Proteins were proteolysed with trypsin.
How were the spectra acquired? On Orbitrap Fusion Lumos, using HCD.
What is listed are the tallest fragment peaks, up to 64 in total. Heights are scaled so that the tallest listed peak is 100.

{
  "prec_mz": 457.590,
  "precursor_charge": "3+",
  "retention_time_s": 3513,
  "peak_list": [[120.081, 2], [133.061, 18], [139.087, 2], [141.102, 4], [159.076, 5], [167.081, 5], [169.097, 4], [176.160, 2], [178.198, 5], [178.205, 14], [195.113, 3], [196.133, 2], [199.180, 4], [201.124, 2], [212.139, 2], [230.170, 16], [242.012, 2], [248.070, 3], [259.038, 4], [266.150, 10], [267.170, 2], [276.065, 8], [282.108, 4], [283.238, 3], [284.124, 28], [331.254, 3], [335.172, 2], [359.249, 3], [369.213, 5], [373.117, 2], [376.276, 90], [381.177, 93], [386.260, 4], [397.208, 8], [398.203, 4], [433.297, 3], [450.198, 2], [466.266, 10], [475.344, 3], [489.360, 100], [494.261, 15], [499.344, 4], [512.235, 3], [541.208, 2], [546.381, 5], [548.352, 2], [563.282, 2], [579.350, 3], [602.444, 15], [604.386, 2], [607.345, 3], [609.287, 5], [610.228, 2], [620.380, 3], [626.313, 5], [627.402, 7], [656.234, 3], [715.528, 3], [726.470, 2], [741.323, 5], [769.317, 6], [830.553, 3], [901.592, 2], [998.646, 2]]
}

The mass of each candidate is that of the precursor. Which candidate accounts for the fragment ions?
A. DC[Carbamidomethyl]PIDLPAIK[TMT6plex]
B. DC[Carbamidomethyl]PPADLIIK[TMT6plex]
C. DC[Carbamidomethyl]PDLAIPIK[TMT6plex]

Answer: B (DC[Carbamidomethyl]PPADLIIK[TMT6plex]). Matches among the b and y ions: 6 for A, 13 for B and 6 for C.

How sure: almost certain, 99%
Interpreted peaks: y1 at 376.28 | y2 at 489.36 | y3 at 602.44 | y4 at 715.53 | y5 at 830.55 | y6 at 901.59 | y7 at 998.65 | y8(2+) at 548.35 | b2 at 276.07 | b3 at 373.12 | b5 at 541.21 | b6 at 656.23 | b7 at 769.32 | y1-NH3 at 359.25 | a2 at 248.07 | a7 at 741.32 | int. PA-CO at 141.10 | int. PA at 169.10 | int. PP at 195.11 | int. PPA at 266.15 | int. PAD at 284.12 | int. PPAD at 381.18 | int. PADL at 397.21 | int. PPADL at 494.26 | int. PPADLI at 607.35 | intact tag at 230.17